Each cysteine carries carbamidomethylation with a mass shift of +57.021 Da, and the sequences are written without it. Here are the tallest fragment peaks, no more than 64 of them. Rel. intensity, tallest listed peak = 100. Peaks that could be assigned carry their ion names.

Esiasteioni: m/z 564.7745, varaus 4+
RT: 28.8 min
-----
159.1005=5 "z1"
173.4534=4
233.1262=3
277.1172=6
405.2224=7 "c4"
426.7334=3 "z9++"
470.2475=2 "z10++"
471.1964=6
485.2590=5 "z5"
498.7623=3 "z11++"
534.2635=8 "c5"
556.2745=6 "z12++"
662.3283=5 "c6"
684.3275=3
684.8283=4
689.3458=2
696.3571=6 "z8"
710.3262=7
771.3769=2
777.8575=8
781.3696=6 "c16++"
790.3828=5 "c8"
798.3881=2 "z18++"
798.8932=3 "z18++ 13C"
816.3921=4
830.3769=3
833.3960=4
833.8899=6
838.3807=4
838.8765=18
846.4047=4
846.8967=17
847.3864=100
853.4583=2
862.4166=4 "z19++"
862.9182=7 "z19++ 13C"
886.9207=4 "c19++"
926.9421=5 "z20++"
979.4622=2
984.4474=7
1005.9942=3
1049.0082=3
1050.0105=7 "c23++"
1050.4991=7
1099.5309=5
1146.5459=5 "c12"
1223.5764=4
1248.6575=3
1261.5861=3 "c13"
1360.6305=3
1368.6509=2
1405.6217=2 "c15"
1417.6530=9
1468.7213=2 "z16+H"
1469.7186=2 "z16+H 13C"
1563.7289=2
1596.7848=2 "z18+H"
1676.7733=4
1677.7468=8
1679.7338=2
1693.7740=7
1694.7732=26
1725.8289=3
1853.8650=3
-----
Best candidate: SGSREQAGTPASDGSRGPGSPAAR - good, 90%
Chemical formula: C88H146N34O36
Monoisotopic mass: 2255.0639 Da
Precursor error: +2.2 ppm
Share of listed intensity explained: 27%
Backbone bonds with an ion: 11 of 23
Observed mass: 2255.069 Da

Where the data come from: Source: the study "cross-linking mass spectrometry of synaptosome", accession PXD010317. Taxon: Mus musculus. The sample: run type: fraction series; strain: C57BL/6; material: cerebellum; extract: synaptosome fraction; treatment: DSSO cross-linking; fraction: SCX fraction 18. The proteins underwent trypsin digestion. These are ETD spectra acquired on LTQ Orbitrap Elite.